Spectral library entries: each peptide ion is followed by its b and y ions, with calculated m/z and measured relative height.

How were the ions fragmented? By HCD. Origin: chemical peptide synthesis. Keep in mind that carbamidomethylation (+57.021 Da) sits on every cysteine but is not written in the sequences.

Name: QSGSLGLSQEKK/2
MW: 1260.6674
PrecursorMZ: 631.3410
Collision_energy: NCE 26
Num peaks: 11
147.113 20 y1
216.098 20 b2
275.208 30 y2
523.796 20 y10²⁺
567.312 20 y11²⁺
619.341 50 y5
732.425 10 y6
789.446 100 y7
902.531 20 y8
1046.584 40 y10
1133.616 20 y11

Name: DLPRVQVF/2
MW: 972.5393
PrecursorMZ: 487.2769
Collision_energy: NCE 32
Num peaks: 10
166.086 50 y1
229.118 13 b2
265.155 9 y2
355.203 2 b6²⁺
373.221 2 y6²⁺
581.341 9 b5
648.383 3 y5
709.399 39 b6
745.436 100 y6
808.468 15 b7

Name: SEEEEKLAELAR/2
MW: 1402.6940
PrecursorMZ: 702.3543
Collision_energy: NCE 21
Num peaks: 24
175.119 28 y1
217.082 25 b2
246.156 22 y2
346.124 14 b3
359.240 28 y3
475.167 22 b4
488.283 19 y4
529.796 18 y9²⁺
559.320 45 y5
579.780 30 b10²⁺
594.317 100 y10²⁺
604.210 16 b5
658.838 9 y11²⁺
672.404 62 y6
732.305 10 b6
800.499 38 y7
845.389 26 b7
916.426 12 b8
929.541 23 y8
1045.468 22 b9
1058.584 13 y9
1158.552 8 b10
1187.627 9 y10
1229.590 8 b11

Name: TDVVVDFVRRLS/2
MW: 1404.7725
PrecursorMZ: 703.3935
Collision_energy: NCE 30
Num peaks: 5
316.150 20 b3
389.240 60 y6²⁺
415.219 10 b4
594.330 10 b10²⁺
595.356 100 y10²⁺